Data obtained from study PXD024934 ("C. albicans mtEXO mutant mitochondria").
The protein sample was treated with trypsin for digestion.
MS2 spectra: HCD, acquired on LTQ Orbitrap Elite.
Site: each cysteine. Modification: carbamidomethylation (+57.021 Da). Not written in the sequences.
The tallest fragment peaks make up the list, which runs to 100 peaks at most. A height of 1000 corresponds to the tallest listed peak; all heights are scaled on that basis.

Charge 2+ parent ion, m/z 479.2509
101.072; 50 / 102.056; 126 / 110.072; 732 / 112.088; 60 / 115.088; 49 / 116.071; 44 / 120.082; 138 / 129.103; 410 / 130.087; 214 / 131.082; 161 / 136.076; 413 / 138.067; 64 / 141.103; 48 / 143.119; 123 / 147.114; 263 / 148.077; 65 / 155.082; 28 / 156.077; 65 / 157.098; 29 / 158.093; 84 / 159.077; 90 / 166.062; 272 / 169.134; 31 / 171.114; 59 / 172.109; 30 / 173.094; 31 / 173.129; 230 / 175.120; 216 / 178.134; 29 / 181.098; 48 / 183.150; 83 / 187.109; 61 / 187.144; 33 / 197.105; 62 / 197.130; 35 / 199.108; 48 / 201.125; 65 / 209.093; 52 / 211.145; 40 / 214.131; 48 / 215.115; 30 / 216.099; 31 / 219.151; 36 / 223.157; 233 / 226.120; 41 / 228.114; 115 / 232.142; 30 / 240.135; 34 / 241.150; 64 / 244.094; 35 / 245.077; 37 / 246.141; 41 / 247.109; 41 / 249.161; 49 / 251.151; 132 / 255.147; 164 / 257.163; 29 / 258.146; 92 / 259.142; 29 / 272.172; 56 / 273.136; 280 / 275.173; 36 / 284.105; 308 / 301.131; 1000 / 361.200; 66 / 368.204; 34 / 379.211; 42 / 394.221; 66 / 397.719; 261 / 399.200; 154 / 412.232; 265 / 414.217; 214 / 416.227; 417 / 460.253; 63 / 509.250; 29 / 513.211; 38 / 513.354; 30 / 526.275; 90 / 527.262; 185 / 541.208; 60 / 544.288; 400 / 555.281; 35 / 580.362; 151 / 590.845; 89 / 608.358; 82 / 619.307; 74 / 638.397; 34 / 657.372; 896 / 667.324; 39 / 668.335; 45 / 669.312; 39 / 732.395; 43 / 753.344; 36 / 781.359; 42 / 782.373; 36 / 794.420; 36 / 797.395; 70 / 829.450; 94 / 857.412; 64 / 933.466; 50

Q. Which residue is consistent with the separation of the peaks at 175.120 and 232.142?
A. That is a gap of 57.022, so it matches glycine (G) (residue mass 57.021).

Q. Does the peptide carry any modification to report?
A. No modification to report.

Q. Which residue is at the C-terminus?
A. Arginine, symbol R.

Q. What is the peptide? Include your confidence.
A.
#1 YHIQPSGR [99%]

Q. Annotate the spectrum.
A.
  301.131 b2
  657.372 y6
  110.072 imm(H)
  416.227 y4
  136.076 imm(Y)
  544.288 y5
  273.136 a2
  397.719 y7(2+)
  223.157 int(HI-CO)
  175.120 y1
  414.217 b3
  527.262 y5-NH3
  399.200 y4-NH3
  251.151 int(HI)
  526.275 y5-H2O
  158.093 y1-NH3
  112.088 imm(R-NH3)
  101.072 imm(Q)
  214.131 y2-H2O
  379.211 int(HIQ)
  226.120 int(QP)
  232.142 y2
  215.115 y2-NH3

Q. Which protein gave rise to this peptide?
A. S-adenosylmethionine synthase (SAM2, A0A1D8PF68), residues 232 to 239.

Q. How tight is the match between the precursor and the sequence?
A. The computed m/z is 479.2487; the error is therefore +4.6 ppm.

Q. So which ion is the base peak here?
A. For m/z 301.131, the assignment is b2: the first 2 residues (YH), charge 1+.

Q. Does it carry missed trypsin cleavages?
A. No, none.